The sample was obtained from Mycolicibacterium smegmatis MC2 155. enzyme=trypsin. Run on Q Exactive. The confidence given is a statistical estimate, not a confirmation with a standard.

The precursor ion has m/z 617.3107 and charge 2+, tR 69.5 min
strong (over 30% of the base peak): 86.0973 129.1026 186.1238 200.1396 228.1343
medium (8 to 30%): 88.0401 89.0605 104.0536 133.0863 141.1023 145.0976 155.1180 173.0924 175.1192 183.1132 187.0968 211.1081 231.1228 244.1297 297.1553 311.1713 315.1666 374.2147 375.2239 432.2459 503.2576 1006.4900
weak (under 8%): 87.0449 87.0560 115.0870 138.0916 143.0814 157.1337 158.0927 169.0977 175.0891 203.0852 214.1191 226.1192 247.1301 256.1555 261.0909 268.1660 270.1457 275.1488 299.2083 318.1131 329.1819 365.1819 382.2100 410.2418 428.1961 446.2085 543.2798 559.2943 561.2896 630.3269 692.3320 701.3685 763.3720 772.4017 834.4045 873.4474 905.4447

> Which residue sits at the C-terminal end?
D, aspartate.

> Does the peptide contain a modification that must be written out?
Modifications to report: none.

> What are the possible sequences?
NLTAAAMEGKLD
Confidence in the match: very high

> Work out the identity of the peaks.
247.1301 [y2]; 375.2239 [y3]; 432.2459 [y4]; 561.2896 [y5]; 692.3320 [y6]; 763.3720 [y7]; 834.4045 [y8]; 905.4447 [y9]; 1006.4900 [y10]; 228.1343 [b2]; 329.1819 [b3]; 543.2798 [y5-H2O]; 211.1081 [b2-NH3]; 311.1713 [b3-H2O]; 382.2100 [b4-H2O]; 87.0560 [a1]; 200.1396 [a2]; 115.0870 [internal AA-CO]; 143.0814 [internal AA]; 145.0976 [internal TA-CO]; 173.0924 [internal TA]; 175.0891 [internal AM-CO]; 186.1238 [internal GK]; 203.0852 [internal AM]; 214.1191 [internal AAA]; 226.1192 [internal TAA-H2O]; 244.1297 [internal TAA]; 261.0909 [internal ME]; 297.1553 [internal EGK-H2O]; 299.2083 [internal GKL]; 315.1666 [internal EGK]; 318.1131 [internal MEG]; 446.2085 [internal MEGK]; 86.0973 [imm L/I]; 88.0401 [imm D]; 104.0536 [imm M]

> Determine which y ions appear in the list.
y2, y3, y4, y5, y6, y7, y8, y9 and y10.

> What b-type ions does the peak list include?
b2 and b3.